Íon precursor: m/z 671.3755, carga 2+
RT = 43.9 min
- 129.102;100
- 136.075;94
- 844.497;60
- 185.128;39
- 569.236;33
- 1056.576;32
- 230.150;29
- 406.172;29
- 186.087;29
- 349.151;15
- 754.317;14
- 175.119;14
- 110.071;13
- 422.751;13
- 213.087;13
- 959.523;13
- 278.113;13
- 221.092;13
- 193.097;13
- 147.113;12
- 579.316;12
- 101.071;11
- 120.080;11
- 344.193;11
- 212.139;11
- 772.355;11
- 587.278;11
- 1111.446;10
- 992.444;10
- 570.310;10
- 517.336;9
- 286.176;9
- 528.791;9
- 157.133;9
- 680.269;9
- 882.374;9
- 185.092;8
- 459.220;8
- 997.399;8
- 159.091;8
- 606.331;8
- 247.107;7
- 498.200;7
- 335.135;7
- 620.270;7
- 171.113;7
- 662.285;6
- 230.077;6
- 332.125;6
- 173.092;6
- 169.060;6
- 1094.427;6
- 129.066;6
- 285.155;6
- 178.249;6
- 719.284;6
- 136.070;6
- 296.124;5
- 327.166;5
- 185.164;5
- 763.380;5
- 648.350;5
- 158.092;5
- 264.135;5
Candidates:
1. LATPDPMVTVGLK: almost certain
Calculated mass: 1340.7374 Da; Error: -0.7 ppm; Bonds covered: 6 of 12; From protein: Phosphoribosylaminoimidazole-succinocarboxamide synthase (purC, A0A2M8TSY7); Position in protein: 79-91; Protein's organism: Prevotella intermedia; Order not shown by the fragments: L1-A2, P6-V8, T9-L12
Assignments:
- 129.102;100 "y1-H2O"
- 136.075;94 "unassigned"
- 844.497;60 "y8"
- 185.128;39 "b2"
- 569.236;33 "unassigned"
- 1056.576;32 "y10"
- 230.150;29 "unassigned"
- 406.172;29 "unassigned"
- 186.087;29 "unassigned"
- 349.151;15 "unassigned"
- 754.317;14 "unassigned"
- 175.119;14 "unassigned"
- 110.071;13 "unassigned"
- 422.751;13 "y8(2+)"
- 213.087;13 "unassigned"
- 959.523;13 "y9"
- 278.113;13 "unassigned"
- 221.092;13 "unassigned"
- 193.097;13 "unassigned"
- 147.113;12 "y1"
- 579.316;12 "y11(2+)"
- 101.071;11 "unassigned"
- 120.080;11 "unassigned"
- 344.193;11 "unassigned"
- 212.139;11 "unassigned"
- 772.355;11 "unassigned"
- 587.278;11 "unassigned"
- 1111.446;10 "unassigned"
- 992.444;10 "unassigned"
- 570.310;10 "y11-H2O(2+)"
- 517.336;9 "y5"
- 286.176;9 "b3"
- 528.791;9 "y10(2+)"
- 157.133;9 "a2"
- 680.269;9 "unassigned"
- 882.374;9 "unassigned"
- 185.092;8 "unassigned"
- 459.220;8 "unassigned"
- 997.399;8 "unassigned"
- 159.091;8 "unassigned"
- 606.331;8 "unassigned"
- 247.107;7 "unassigned"
- 498.200;7 "unassigned"
- 335.135;7 "unassigned"
- 620.270;7 "unassigned"
- 171.113;7 "unassigned"
- 662.285;6 "unassigned"
- 230.077;6 "unassigned"
- 332.125;6 "unassigned"
- 173.092;6 "unassigned"
- 169.060;6 "unassigned"
- 1094.427;6 "unassigned"
- 129.066;6 "unassigned"
- 285.155;6 "unassigned"
- 178.249;6 "unassigned"
- 719.284;6 "unassigned"
- 136.070;6 "unassigned"
- 296.124;5 "unassigned"
- 327.166;5 "unassigned"
- 185.164;5 "unassigned"
- 763.380;5 "unassigned"
- 648.350;5 "unassigned"
- 158.092;5 "unassigned"
- 264.135;5 "unassigned"

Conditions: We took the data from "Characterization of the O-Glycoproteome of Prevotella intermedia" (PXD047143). Species of origin: Prevotella intermedia ATCC 25611 = DSM 20706. Conditions of this sample: strain: ATCC 25611. Protein digestion was performed with trypsin. The instrument in this experiment was Orbitrap Fusion Lumos.